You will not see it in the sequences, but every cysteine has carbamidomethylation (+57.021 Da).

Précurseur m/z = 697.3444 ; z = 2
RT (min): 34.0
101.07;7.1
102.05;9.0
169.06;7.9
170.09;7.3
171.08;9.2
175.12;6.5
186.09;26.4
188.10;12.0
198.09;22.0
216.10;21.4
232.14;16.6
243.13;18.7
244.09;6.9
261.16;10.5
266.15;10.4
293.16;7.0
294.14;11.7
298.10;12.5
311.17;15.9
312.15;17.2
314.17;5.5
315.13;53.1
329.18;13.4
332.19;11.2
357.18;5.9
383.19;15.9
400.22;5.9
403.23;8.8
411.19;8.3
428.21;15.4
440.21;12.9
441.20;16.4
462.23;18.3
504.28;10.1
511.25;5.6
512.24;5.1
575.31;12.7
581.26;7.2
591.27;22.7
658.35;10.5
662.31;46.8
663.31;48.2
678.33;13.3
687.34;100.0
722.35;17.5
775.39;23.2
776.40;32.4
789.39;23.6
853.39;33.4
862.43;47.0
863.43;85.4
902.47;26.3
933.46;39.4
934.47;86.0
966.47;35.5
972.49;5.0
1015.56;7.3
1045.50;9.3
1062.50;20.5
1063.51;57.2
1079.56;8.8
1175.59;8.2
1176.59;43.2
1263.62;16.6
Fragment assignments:
- y3, 261.16
- y4, 332.19
- y5, 403.23
- y6, 504.28
- y7, 575.31
- y8, 722.35
- y9, 853.39
- y10, 966.47
- y11, 1079.56
- b2, 186.09
- b3, 315.13
- b4, 428.21
- b10, 1062.50
- y8-CH4SO, 658.35
- y9-CH4SO, 789.39
- y10-CH4SO, 902.47
- y11-CH4SO, 1015.56
- b2-NH3, 169.06
- b3-NH3, 298.10
- b4-NH3, 411.19
- a4, 400.22
- int(NEI), 357.18
- imm E, 102.05
Likeliest peptide: ANEILMM(ox)ATAAGGK - very high, 98%
Mods: oxidation on M7 | Chemical formula: C57H100N16O20S2 | Mass error: +0.1 ppm | Intensity explained: 28% | Cleavages seen: 10 of 13 | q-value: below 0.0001 | Neutral mass: 1392.674 Da | Residues whose order the peaks leave open: A1-N2, G12-K14
Looks chimeric with: QSLEASLAETEGR (2+, m/z 695.84): y1 175.12, b2 216.10, y2 232.14, b3 329.18, y4 462.23, y5 591.27, y6 662.31, y7 775.39, y8 862.43, y9 933.46, y11 1175.59

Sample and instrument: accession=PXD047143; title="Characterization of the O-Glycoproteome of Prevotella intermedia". The material is from Prevotella intermedia ATCC 25611 = DSM 20706. Sample details: strain: ATCC 25611. The enzyme used for digestion was trypsin. Spectra were acquired on Orbitrap Fusion Lumos.